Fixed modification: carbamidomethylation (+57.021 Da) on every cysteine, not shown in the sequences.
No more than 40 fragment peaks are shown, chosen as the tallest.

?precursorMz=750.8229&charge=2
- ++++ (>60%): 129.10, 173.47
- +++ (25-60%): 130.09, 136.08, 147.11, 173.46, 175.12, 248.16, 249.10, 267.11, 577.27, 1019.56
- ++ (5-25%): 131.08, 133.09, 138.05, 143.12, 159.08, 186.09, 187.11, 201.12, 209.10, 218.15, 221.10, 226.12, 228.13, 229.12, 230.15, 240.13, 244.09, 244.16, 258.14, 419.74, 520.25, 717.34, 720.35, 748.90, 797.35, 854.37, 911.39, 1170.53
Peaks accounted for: 175.12 y1 +R, 267.11 b2 +EH, 1170.53 y10-CH4SO, 249.10 b2-H2O
Candidates, best first:
* EHQETLDM(+15.99)DNPR (prob. 60%)
Precursor neutral mass: 1499.631 Da

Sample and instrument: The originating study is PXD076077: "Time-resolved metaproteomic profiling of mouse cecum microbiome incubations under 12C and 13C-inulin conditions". Peptides were produced with trypsin as the protease. The instrument in this experiment was Orbitrap Fusion; ions were fragmented by HCD.